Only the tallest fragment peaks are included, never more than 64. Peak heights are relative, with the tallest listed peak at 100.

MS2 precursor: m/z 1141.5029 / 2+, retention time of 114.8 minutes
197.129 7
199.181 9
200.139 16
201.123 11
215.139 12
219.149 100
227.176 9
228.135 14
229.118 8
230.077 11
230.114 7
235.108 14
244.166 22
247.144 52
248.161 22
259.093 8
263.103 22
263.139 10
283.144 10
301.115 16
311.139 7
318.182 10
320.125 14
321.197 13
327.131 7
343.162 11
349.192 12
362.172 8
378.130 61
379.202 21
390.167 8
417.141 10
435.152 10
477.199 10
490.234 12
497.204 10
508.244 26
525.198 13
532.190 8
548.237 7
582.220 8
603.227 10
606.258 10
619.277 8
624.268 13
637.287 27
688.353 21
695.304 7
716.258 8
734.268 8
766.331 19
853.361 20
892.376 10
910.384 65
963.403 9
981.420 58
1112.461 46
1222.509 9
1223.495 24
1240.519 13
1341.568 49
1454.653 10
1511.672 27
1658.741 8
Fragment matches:
m/z 248.161: y2 +TK
m/z 379.202: y3 +M
m/z 508.244: y4 +E
m/z 637.287: y5 +E
m/z 766.331: y6 +E
m/z 853.361: y7 +S
m/z 910.384: y8 +G
m/z 981.420: y9 +A
m/z 1112.461: y10 +M
m/z 1240.519: y11 +Q
m/z 1341.568: y12 +T
m/z 1454.653: y13 +L
m/z 1511.672: y14 +G
m/z 1658.741: y15 +F
m/z 247.144: b2 +FV
m/z 624.268: b5 +FDD
m/z 362.172: y3-NH3
m/z 490.234: y4-H2O
m/z 619.277: y5-H2O
m/z 892.376: y8-H2O
m/z 963.403: y9-H2O
m/z 1222.509: y11-H2O
m/z 1223.495: y11-NH3
m/z 606.258: b5-H2O
m/z 219.149: a2
m/z 197.129: int. LT-H2O
m/z 215.139: int. LT
m/z 230.114: int. TQ
m/z 235.108: int. FD-CO
m/z 259.093: int. EE
m/z 263.103: int. FD
m/z 318.182: int. FGL
m/z 320.125: int. DFG
m/z 378.130: int. FDD
m/z 435.152: int. DDFG
m/z 477.199: int. VFDD
m/z 525.198: int. FDDF
Top hit: FVFDDFGLTQMAGSEEEMTK
Probability: 99%
Also possible: none found
Modifications: none | Elemental formula: C100H148N22O35S2 | Precursor mass error: -0.3 ppm | Explained intensity: 74% | Backbone bonds with an ion: 15 of 19 | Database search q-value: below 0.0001 | Residues whose order the peaks leave open: F1-V2, F3-D5, T19-K20

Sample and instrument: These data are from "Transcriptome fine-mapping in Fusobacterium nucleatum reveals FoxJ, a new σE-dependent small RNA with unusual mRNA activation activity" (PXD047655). organism=Fusobacterium nucleatum subsp. nucleatum ATCC 23726. Sample conditions: strain: ATCC 23726; material: cells; genome: NZ_CP028109.1. The protease here was trypsin. Fragmentation: HCD; instrument: Orbitrap Fusion.